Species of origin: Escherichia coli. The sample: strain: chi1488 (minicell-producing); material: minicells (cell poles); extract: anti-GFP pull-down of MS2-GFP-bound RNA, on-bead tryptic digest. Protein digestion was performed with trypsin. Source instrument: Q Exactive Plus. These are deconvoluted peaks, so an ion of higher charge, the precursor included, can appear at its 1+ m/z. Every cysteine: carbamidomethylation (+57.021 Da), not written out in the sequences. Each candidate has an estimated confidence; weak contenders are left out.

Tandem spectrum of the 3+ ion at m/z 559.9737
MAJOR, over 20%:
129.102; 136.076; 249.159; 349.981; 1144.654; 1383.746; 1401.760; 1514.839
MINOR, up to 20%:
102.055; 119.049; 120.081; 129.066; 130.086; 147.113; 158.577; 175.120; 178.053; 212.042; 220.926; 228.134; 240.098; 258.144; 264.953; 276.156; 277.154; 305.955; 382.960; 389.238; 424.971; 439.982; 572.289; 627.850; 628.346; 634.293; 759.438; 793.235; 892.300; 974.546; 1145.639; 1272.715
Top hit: YIEQGLSKEQILEK (almost certain)
Modified residues: none
Chemical formula: C75H124N18O25
Theoretical neutral mass: 1676.8985 Da
Precursor error: +0.5 ppm
Matched intensity: 73%
Cleavages seen: 8 of 13
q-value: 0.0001
Measured neutral mass: 1676.899 Da
Stretches of unproven order: G5-L6, S7-I11
Assigned peaks:
1401.760  y12
136.076  Imm-Y
249.159  a2
1383.746  y12-H2O
1514.839  y13
1144.654  y10
129.102  y1-H2O
628.346  y11-NH3^2
1272.715  y11
277.154  b2
147.113  y1
258.144  y2-H2O
276.156  y2
389.238  y3
974.546  y8
130.086  y1-NH3
102.055  Imm-E
627.850  y11-H2O^2